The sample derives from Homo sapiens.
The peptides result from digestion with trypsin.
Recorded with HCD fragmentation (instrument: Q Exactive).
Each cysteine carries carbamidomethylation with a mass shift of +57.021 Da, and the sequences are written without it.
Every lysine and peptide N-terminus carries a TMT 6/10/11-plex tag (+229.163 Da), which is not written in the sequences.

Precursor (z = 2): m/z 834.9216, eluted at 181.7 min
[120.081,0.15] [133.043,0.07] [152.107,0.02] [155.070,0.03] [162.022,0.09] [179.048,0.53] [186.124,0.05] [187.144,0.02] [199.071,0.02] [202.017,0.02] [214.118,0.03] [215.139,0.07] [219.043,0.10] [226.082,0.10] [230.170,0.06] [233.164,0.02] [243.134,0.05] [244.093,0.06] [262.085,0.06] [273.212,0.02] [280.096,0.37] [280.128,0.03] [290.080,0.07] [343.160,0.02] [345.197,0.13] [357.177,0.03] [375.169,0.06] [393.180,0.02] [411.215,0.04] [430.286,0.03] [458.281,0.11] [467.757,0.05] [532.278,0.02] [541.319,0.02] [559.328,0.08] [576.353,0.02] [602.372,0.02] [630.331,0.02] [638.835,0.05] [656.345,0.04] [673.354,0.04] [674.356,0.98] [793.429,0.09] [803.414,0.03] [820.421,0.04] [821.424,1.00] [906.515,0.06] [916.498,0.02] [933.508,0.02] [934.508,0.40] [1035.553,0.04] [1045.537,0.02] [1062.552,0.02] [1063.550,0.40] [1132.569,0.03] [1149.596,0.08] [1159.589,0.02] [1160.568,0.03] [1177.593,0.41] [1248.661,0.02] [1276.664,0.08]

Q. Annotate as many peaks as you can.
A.
* 179.048 = y1
* 280.096 = y2
* 393.180 = y3
* 345.197 = b1
* 458.281 = b2
* 559.328 = b3
* 674.356 = b4
* 821.424 = b5
* 934.508 = b6
* 1063.550 = b7
* 1177.593 = b8
* 1276.664 = b9
* 262.085 = y2-H2O
* 375.169 = y3-H2O
* 541.319 = b3-H2O
* 656.345 = b4-H2O
* 803.414 = b5-H2O
* 916.498 = b6-H2O
* 1045.537 = b7-H2O
* 1159.589 = b8-H2O
* 1160.568 = b8-NH3
* 430.286 = a2
* 793.429 = a5
* 906.515 = a6
* 1035.553 = a7
* 1149.596 = a8
* 1248.661 = a9
* 186.124 = internal NV-CO
* 187.144 = internal LT-CO
* 214.118 = internal NV
* 215.139 = internal LT
* 226.082 = internal EN-H2O
* 243.134 = internal LE
* 244.093 = internal EN
* 343.160 = internal ENV
* 357.177 = internal LEN
* 120.081 = immonium F
* 133.043 = immonium C(cam)
* 230.170 = whole tag

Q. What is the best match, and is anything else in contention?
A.
1. DLTDFLENVLTC | near certain, 99%

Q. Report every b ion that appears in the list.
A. b1, b2, b3, b4, b5, b6, b7, b8 and b9.

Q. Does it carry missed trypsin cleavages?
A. Missed cleavages: none.